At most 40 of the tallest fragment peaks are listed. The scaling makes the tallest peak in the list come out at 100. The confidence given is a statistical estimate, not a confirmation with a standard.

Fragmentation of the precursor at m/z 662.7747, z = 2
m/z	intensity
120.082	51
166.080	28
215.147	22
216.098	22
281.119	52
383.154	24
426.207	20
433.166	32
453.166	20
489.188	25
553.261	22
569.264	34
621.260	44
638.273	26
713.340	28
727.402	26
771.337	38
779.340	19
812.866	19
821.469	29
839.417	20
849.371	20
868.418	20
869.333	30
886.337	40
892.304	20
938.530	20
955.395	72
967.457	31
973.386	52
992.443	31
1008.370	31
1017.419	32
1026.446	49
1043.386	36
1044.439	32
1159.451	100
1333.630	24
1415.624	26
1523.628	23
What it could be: {"SPGNNSVDDSADF": "85%", "anything else": "15%"}
Modifications: none
Monoisotopic mass: 1323.5215 Da
Matched intensity: 48%
Cleavages seen: 5 of 12
Taxon: Homo sapiens
Explained peaks: 1159.451 [b12] | 955.395 [b10-H2O] | 281.119 [y2] | 973.386 [b10] | 120.082 [imm(F)] | 1026.446 [b11-H2O] | 886.337 [b9] | 771.337 [b8] | 569.264 [int. PGNNSV] | 1044.439 [b11] | 869.333 [b9-NH3] | 166.080 [y1] | 638.273 [b7-H2O] | 453.166 [b5-NH3]

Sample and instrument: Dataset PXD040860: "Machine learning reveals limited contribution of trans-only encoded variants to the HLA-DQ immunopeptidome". In terms of species, the sample is from Homo sapiens. Experimental condition: run type: fraction series; strain: IHW09063; material: HLA-homozygous B lymphoblastoid cells; medium: RPMI with 15% fetal bovine serum and sodium pyruvate; extract: HLA-DQ-bound peptides (SPVL3 antibody affinity eluate); fraction: RP-HPLC fraction 18. Prep note: protease digestion skipped. Measurements were performed with TripleTOF 5600 as the instrument.